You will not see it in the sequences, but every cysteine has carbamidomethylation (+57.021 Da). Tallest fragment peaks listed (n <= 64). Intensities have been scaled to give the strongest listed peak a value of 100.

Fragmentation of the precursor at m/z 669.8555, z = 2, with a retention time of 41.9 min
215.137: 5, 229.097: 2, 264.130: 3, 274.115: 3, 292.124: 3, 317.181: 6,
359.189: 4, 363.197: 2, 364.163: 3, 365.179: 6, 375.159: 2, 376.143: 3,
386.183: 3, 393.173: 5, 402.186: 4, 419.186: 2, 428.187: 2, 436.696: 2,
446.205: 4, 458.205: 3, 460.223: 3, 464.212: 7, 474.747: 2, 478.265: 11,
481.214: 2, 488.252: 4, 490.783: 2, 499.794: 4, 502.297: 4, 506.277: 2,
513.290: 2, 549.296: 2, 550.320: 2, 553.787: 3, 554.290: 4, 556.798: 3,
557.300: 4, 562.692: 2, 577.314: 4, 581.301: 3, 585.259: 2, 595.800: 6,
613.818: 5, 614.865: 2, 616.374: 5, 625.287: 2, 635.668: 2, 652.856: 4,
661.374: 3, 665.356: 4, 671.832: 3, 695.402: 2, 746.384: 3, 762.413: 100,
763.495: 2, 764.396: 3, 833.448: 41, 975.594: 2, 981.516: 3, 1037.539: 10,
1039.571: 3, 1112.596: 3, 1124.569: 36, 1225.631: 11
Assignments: [(502.297, "y4+"), (665.356, "y5+ +Y"), (762.413, "y6+ +P"), (833.448, "y7+ +A"), (1037.539, "y9+ +GF"), (1124.569, "y10+ +S"), (215.137, "b2+ +IT"), (359.189, "b4+ +SG"), (553.787, "y10-H2O++"), (488.252, "b5-H2O+"), (393.173, "int TSGF"), (554.290, "y10-H2O++ isotope")]
Shortlist: {"ITSGFAPYDLVR": "confident, 99%"}
Chemical formula: C62H95N15O18
Bonds covered: 7 of 11
Protein: UDP-N-acetylglucosamine 1-carboxyvinyltransferase (murA, B8GZB1)
Location: 82-93
Precursor neutral mass: 1337.696 Da
Order not shown by the fragments: I1-T2, D9-R12

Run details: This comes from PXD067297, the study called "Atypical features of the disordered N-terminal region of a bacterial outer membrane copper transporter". Organism(s): Caulobacter vibrioides NA1000. Experimental condition: strain: NA1000; medium: PYE. The proteins had been digested by trypsin. Instrument for these spectra: timsTOF Pro.